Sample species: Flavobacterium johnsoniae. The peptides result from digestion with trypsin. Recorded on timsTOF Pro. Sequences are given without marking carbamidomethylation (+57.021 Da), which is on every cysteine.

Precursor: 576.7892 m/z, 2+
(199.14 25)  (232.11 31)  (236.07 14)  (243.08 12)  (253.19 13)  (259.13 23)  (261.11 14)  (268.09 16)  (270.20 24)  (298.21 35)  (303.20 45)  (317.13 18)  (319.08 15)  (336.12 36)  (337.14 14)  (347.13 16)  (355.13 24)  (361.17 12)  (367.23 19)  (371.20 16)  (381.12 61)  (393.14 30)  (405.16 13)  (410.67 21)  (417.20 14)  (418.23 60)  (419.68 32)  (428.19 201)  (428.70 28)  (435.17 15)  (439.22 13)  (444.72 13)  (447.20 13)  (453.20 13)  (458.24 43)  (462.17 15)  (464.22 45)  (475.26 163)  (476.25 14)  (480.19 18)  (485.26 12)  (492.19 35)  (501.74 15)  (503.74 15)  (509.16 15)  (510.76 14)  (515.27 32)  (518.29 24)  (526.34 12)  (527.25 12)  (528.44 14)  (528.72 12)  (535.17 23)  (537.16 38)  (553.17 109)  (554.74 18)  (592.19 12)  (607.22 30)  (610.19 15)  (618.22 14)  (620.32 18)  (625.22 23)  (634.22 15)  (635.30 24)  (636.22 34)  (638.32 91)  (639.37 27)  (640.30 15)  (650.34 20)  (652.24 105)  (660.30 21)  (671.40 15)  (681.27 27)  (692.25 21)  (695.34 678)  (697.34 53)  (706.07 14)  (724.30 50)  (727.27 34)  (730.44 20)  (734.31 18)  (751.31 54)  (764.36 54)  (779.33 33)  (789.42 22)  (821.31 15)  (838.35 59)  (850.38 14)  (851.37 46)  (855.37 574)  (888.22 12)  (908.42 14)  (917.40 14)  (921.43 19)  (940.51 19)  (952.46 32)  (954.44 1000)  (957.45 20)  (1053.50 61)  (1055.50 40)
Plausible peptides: {"VVVCGYGDVGK": "99%"}
Modifications: only the fixed ones | Calculated mass: 1151.5645 Da | Mass error: -0.6 ppm | Bonds covered: 8 of 10 | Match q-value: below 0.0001 | Protein match: Adenosylhomocysteinase (ahcY, A5FJK3) | Measured neutral mass: 1151.564 Da | Residues the ladder does not order: V9-K11
Annotation: 954.44 y9; 695.34 y7; 855.37 y8; 428.19 y8^2+; 475.26 y5; 638.32 y6; 1053.50 y10; 381.12 int(CGY); 418.23 y4; 303.20 y3; 458.24 b4; 298.21 b3; 515.27 b5; 393.14 int(GYGD); 480.19 int(VCGY); 317.13 int(VCG); 850.38 b8; 527.25 y10^2+